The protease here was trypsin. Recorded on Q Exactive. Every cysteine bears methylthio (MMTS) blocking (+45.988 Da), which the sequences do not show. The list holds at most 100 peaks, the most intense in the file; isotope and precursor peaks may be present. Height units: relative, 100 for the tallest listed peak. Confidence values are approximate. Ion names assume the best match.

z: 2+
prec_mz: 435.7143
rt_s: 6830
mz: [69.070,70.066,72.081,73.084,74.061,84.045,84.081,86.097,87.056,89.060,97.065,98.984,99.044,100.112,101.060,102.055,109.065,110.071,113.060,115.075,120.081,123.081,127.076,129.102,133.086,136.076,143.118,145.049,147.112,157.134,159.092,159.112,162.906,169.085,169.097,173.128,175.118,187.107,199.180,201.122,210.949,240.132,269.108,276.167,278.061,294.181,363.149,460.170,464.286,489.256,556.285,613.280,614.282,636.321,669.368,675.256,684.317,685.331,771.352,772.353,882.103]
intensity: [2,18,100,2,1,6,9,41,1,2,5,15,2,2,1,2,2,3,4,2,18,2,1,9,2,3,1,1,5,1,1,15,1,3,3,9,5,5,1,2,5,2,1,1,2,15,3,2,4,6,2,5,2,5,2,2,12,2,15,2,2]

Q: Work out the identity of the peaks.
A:
- 72.081: immonium V
- 73.084: immonium V isotope
- 84.081: immonium K-NH3
- 86.097: immonium L/I
- 120.081: immonium F
- 129.102: y1-H2O
- 147.112: y1
- 159.112: a2
- 169.097: b2-H2O
- 187.107: b2
- 240.132: b3-H2O
- 278.061: internal-ACG
- 294.181: y2
- 464.286: y4
- 613.280: y5
- 614.282: y5 isotope
- 684.317: y6
- 771.352: y7
- 772.353: y7 isotope

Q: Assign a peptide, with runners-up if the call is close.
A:
  VSACGLFK: 0.99

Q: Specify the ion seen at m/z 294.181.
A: mz=294.181; ion=y2; description=the last 2 residues (FK), charge 1+

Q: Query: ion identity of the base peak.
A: m/z 72.081 is due to immonium V, that is, the immonium ion of valine.

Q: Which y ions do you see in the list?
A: y1, y2, y4, y5, y6 and y7.